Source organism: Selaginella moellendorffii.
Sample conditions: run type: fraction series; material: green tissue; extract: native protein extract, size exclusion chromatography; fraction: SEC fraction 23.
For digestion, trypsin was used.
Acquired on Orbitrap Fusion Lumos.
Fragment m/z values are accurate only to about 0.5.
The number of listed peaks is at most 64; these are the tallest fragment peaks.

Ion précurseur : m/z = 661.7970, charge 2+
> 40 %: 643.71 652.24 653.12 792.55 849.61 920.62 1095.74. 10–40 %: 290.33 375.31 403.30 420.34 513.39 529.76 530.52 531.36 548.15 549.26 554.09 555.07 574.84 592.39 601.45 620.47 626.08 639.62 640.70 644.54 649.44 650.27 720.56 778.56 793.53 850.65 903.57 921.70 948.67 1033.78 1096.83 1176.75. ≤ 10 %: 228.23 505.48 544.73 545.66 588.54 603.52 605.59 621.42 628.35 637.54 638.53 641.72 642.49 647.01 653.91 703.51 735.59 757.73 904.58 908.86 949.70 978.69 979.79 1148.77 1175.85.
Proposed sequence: SSDLQGDAESWK
Posterior probability: 0.99
Formula: C55H83N15O23
Theoretical neutral mass: 1321.5786 Da
Error: +0.6 ppm
Explained intensity: 44%
Source protein: Uncharacterized protein (SELMODRAFT_17206, D8RHB7)
Organism: Selaginella moellendorffii
Measured neutral mass: 1321.579 Da
Annotation: 792.55: y7 | 653.12: precursor-H2O^2 | 920.62: y8 | 793.53: y7 iso1 | 531.36: b5 | 903.57: b9 | 921.70: y8 iso1 | 403.30: b4 | 375.31: a4 | 1176.75: b11 | 620.47: y5 | 420.34: y3 | 290.33: b3 | 1033.78: y9 | 513.39: b5-H2O | 904.58: b9 iso1 | 735.59: y6 | 703.51: b7 | 1148.77: y10 | 588.54: b6 | 603.52: y5-NH3